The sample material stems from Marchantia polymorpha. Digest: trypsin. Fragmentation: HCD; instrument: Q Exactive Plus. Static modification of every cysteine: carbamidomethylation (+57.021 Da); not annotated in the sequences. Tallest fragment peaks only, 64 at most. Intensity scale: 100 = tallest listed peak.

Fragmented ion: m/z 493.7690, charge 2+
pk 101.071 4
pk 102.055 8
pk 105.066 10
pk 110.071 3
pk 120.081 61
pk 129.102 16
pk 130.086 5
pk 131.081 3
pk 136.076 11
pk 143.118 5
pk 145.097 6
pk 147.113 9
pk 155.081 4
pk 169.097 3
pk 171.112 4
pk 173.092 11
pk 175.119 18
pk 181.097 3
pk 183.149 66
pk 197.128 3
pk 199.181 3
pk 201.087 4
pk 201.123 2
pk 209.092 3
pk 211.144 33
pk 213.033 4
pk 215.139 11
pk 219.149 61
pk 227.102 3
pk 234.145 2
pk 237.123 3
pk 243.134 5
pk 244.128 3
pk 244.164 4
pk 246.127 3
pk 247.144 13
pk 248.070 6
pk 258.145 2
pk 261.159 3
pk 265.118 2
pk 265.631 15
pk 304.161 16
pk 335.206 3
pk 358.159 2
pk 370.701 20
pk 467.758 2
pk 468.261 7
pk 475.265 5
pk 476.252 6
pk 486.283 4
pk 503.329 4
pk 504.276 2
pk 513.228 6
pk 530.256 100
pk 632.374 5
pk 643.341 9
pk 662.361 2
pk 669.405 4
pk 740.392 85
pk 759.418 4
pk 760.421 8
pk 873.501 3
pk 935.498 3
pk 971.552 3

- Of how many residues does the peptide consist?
  8 residues.

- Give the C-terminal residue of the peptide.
  R = arginine.

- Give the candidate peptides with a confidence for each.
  {"FVPLPEER": 0.99}

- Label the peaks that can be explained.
  530.256 is y4 | 740.392 is y6 | 183.149 is internal PL-CO | 120.081 is immonium F | 219.149 is a2 | 211.144 is internal PL | 370.701 is y6^2 | 175.119 is y1 | 304.161 is y2 | 265.631 is y4^2 | 247.144 is b2 | 643.341 is y5 | 102.055 is immonium E | 513.228 is y4-NH3 | 209.092 is internal PE-H2O | 227.102 is internal PE | 197.128 is internal VP

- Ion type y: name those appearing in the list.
  y1, y2, y4, y5 and y6.

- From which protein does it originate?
  Non-specific serine/threonine protein kinase (Mp_5g23620, A0AAF6BLJ2), residues 3459 to 3466 (shared; other genes: 1).